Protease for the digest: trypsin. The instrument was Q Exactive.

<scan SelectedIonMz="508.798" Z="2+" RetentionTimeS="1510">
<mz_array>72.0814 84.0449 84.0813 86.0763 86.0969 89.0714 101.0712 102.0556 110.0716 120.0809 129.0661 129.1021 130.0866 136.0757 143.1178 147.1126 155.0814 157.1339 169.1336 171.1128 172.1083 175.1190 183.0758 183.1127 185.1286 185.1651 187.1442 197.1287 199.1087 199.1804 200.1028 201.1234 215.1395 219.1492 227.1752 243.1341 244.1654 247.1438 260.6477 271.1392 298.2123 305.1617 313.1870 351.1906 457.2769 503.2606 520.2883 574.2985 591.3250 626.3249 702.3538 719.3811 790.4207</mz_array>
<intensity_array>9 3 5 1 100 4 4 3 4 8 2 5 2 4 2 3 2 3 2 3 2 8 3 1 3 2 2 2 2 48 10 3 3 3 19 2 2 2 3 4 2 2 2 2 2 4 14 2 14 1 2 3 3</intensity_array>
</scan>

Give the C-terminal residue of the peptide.
R = arginine.

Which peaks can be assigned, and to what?
175.12 y1; 520.29 y4; 260.65 y4++; 591.33 y5; 719.38 y6; 790.42 y7; 227.18 b2; 298.21 b3; 305.16 y2-NH3; 503.26 y4-NH3; 574.30 y5-NH3; 702.35 y6-NH3; 351.19 y6-H2O++; 199.18 a2; 157.13 IA-CO internal; 171.11 PT-CO internal; 172.11 AQ-CO internal; 185.13 IA internal; 199.11 PT internal; 200.10 AQ internal; 271.14 AQA internal; 313.19 IAQ internal; 84.04 imm Q-NH3; 86.10 imm L/I; 101.07 imm Q; 120.08 imm F

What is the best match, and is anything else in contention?
LIAQAPTFR
P(correct): 0.99